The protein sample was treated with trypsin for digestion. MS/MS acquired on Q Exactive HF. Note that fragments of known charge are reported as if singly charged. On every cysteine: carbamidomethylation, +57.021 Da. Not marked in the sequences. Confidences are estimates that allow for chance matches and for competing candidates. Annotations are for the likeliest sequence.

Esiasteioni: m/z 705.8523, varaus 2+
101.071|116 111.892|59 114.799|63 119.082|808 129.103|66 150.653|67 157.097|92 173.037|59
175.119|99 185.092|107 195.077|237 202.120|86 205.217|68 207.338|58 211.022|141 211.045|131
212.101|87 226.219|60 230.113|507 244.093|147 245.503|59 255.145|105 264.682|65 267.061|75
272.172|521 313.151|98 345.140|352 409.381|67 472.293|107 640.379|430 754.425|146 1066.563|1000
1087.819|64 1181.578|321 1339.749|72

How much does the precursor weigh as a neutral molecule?
Applying (m/z − 1.00728) × 2 yields 1409.690 Da.

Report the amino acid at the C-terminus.
R, that is, arginine.

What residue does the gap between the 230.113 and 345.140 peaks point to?
Subtraction gives 115.027, which matches the residue mass of aspartate (D) (115.027).

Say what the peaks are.
175.12  y1
272.17  y2
472.29  y4
640.38  y6
754.43  y7
1066.56  y10
1181.58  y11
230.11  b2
345.14  b3
255.15  y2-NH3
212.10  b2-H2O
202.12  a2
157.10  internal-PS-CO
185.09  internal-PS
244.09  internal-QD
313.15  internal-PSQ
101.07  immonium Q

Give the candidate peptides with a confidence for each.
{"TQDPSQNPASIPR": "99%"}

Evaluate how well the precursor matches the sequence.
The theoretical m/z is 705.8522, which gives an error of +0.1 ppm.

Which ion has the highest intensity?
The signal at m/z 1066.563 corresponds to y10, namely the last 10 residues (PSQNPASIPR), charge 1+.

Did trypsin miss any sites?
No.